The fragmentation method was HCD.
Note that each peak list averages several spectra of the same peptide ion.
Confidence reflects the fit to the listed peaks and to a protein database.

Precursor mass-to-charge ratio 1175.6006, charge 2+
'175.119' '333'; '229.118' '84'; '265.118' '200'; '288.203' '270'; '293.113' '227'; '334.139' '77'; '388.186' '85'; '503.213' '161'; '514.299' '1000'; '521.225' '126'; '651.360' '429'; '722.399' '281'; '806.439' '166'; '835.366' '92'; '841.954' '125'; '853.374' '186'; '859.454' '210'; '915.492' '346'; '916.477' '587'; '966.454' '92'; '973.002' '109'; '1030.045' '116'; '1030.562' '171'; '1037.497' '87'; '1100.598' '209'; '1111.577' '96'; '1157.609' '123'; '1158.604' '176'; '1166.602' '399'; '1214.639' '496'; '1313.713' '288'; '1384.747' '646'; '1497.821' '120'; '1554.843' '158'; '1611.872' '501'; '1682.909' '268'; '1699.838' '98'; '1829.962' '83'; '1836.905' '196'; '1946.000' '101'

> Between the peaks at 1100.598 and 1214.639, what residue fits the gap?
A gap of 114.041 fits asparagine (N), residue mass 114.043.

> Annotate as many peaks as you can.
| m/z | ion |
|---|---|
| 175.119 | y(1) |
| 288.203 | y(2) |
| 514.299 | y(4) |
| 651.360 | y(5) |
| 722.399 | y(6) |
| 859.454 | y(7) |
| 916.477 | y(8) |
| 1100.598 | y(10) |
| 1214.639 | y(11) |
| 1313.713 | y(12) |
| 1384.747 | y(13) |
| 1497.821 | y(14) |
| 1554.843 | y(15) |
| 1611.872 | y(16) |
| 806.439 | y(16)(2+) |
| 1682.909 | y(17) |
| 841.954 | y(17)(2+) |
| 915.492 | y(18)(2+) |
| 973.002 | y(19)(2+) |
| 293.113 | b(2) |
| 521.225 | b(4) |
| 853.374 | b(8) |
| 966.454 | b(9) |
| 1037.497 | b(10) |
| 1699.838 | b(17) |
| 1836.905 | b(18) |
| 388.186 | b(3)-H2O |
| 503.213 | b(4)-H2O |
| 835.366 | b(8)-H2O |
| 265.118 | a(2) |
| 1166.602 | parent-H2O(2+) |
| 229.118 | ID internal |
| 334.139 | DFA internal |

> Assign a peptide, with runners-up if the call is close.
EYIDFAGGIAVNALGHAHPELR (prob. 99%)

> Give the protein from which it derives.
Succinylornithine transaminase (astC, P77581), residues 40 to 61.

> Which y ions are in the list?
y1, y2, y4, y5, y6, y7, y8, y10, y11, y12, y13, y14, y15, y16, y17, y18 and y19.

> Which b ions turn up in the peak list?
b2, b4, b8, b9, b10, b17 and b18.

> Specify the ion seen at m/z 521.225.
Identity of m/z 521.225: b(4) - the first 4 residues (EYID), charge 1+.